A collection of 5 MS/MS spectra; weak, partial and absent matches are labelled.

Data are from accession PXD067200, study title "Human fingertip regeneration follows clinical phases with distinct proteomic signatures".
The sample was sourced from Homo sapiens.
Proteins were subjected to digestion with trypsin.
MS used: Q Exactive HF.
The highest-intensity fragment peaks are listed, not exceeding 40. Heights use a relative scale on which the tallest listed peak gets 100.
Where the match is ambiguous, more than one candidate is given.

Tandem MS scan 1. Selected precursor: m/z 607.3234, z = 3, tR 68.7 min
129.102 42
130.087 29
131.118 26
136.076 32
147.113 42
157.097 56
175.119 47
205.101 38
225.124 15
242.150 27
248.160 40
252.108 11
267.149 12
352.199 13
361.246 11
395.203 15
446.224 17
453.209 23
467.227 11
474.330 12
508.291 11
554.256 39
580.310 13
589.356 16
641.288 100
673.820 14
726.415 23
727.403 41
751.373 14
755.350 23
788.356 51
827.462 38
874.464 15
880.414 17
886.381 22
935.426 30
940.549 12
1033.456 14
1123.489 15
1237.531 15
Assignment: LQH(ox)LENELTHDIITK 90%
Chemical formula: C79H130N22O27
Protein: Alpha-1-antitrypsin (SERPINA1, P01009)
Protein positions: 284-298
Marked peaks: y_1 (147.113) | y_2 (248.160) | y_3 (361.246) | y_4 (474.330) | y_5 (589.356) | y_6 (726.415) | y_7 (827.462) | y_8 (940.549) | b_2 (242.150) | b_3 (395.203) | b_4 (508.291) | b_6 (751.373) | b_7 (880.414) | b_11++ (673.820) | y_1-H2O (129.102) | y_1-NH3 (130.087) | b_2-NH3 (225.124) | internal-LTH (352.199) | internal-LTHD (467.227)

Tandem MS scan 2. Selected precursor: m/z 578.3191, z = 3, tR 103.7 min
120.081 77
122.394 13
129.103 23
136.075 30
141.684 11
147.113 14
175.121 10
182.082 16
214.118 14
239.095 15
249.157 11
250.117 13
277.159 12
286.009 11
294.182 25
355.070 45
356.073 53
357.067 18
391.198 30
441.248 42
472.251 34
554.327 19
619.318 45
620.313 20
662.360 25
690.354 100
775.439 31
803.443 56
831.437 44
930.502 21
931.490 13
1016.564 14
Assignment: RDTVFALVNYIFFK 99%
Chemical formula: C85H125N19O20
Protein: Alpha-1-antitrypsin (SERPINA1, P01009)
Protein positions: 202-215
Marked peaks: y_1 (147.113) | y_2 (294.182) | y_3 (441.248) | y_4 (554.327) | y_6 (831.437) | y_7 (930.502) | b_4 (472.251) | b_5 (619.318) | b_6 (690.354) | b_7 (803.443) | b_9 (1016.564) | y_1-H2O (129.103) | y_2-NH3 (277.159) | a_6 (662.360) | internal-VN (214.118) | internal-NYI (391.198) | imm F (120.081) | imm Y (136.075)

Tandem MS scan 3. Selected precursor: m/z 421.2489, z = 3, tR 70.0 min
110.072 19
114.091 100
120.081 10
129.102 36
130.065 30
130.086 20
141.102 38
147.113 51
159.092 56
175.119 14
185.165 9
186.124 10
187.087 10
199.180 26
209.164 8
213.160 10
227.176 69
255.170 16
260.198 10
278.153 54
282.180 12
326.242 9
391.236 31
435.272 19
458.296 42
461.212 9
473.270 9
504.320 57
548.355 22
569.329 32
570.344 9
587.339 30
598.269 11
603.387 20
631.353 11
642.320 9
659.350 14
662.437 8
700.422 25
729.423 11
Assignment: (cam)-KLSSWVLLMK 65% or K(cam)LSSWVLLMK 25%
Positional isomers that this scan does not fully resolve.
Protein: Alpha-1-antitrypsin (SERPINA1, P01009)
Protein positions: 258-267
Marked peaks, taking the likeliest candidate: y_1 (147.113) | y_2 (278.153) | y_3 (391.236) | y_4 (504.320) | y_5 (603.387) | b_1 (186.124) | b_4 (473.270) | b_5 (659.350) | y_1-H2O (129.102) | y_1-NH3 (130.086) | b_2-NH3 (282.180) | b_2-H2O++ (141.102) | b_5-NH3 (642.320) | a_5 (631.353) | internal-VLL (326.242) | imm W (159.092)

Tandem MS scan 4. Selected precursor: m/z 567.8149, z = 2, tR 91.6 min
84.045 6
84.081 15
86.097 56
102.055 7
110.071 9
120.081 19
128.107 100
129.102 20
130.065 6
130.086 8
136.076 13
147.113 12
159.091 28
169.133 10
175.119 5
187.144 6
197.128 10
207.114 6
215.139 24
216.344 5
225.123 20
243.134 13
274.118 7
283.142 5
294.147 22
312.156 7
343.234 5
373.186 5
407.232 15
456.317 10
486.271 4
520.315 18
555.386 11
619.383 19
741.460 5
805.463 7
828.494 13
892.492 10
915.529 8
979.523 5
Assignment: (ac)-LSSWVLLM(ox)K 90%
Chemical formula: C53H87N11O14S
Protein: Alpha-1-antitrypsin (SERPINA1, P01009)
Protein positions: 259-267
Marked peaks: y_1 (147.113) | y_2 (294.147) | y_3 (407.232) | y_4 (520.315) | y_5 (619.383) | y_6 (805.463) | y_7 (892.492) | y_8 (979.523) | b_2 (243.134) | y_1-H2O (129.102) | y_1-NH3 (130.086) | y_3-CH4SO (343.234) | y_4-CH4SO (456.317) | y_5-CH4SO (555.386) | y_6-CH4SO (741.460) | y_7-CH4SO (828.494) | y_8-CH4SO (915.529) | b_2-H2O (225.123) | b_3-H2O (312.156) | a_1 (128.107) | a_2 (215.139) | internal-SW (274.118) | internal-SWV (373.186) | internal-SWVL (486.271) | imm K-NH3 (84.081) | imm L/I (86.097) | imm W (159.091)

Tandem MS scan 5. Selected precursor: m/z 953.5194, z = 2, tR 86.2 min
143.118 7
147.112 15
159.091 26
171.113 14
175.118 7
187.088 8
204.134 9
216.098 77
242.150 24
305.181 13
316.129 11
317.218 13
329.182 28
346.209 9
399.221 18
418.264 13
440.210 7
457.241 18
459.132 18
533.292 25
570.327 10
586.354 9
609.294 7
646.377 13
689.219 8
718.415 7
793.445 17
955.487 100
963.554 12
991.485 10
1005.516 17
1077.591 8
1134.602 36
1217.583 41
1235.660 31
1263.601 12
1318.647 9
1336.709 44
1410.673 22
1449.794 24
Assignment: SQLQLTTGNGLFLSEGLK 99%
Chemical formula: C84H140N22O28
Protein: Alpha-1-antitrypsin (SERPINA1, P01009)
Protein positions: 132-149
Marked peaks: y_1 (147.112) | y_3 (317.218) | y_5 (533.292) | y_6 (646.377) | y_7 (793.445) | y_9 (963.554) | y_10 (1077.591) | y_12 (1235.660) | y_13 (1336.709) | y_14 (1449.794) | b_2 (216.098) | b_3 (329.182) | b_4 (457.241) | b_5 (570.327) | b_4-NH3 (440.210) | internal-GL-CO (143.118) | internal-GL (171.113) | internal-QL (242.150)